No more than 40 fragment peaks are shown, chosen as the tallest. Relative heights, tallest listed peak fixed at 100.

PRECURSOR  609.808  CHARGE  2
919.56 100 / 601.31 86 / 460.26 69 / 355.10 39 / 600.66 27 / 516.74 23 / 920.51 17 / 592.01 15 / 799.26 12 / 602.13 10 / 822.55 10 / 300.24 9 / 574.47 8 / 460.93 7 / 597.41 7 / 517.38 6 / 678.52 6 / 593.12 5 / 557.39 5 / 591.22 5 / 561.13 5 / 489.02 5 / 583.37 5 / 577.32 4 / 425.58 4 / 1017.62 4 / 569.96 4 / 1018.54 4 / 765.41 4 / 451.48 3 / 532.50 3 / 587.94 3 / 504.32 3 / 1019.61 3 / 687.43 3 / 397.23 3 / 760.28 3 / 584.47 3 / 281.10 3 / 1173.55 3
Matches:
  ADLPGSSSTFTK(+8) - firm
Modified residues: a heavy SILAC label on K12 | Chemical formula: C46[13C]6H83N11[15N]2O20 | Cleavages seen: 7 of 11 | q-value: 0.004 | Protein match: Sorbin and SH3 domain-containing protein 2 (Sorbs2, Q3UTJ2) | Location: 362-373 | Measured neutral mass: 1217.601 Da
Marked peaks: 504.32 y4; 591.22 y5; 678.52 y6; 765.41 y7; 822.55 y8; 919.56 y9; 460.26 y9(2+); 516.74 y10(2+); 300.24 b3; 397.23 b4; 687.43 a8; 600.66 prec-H2O(2+); 920.51 y9+i

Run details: The sample analysed here came from Mus musculus. Conditions of this sample: strain: MIN6; material: cell lysate; treatment: RNA pull-down; bait: Pax6os1 (heavy) mixed with Slc16a1 3' UTR control (light). Cleaved with trypsin. Tandem mass spectra were obtained on Orbitrap Fusion by means of CID fragmentation. Low-resolution MS/MS; allow 0.5 m/z on fragment masses.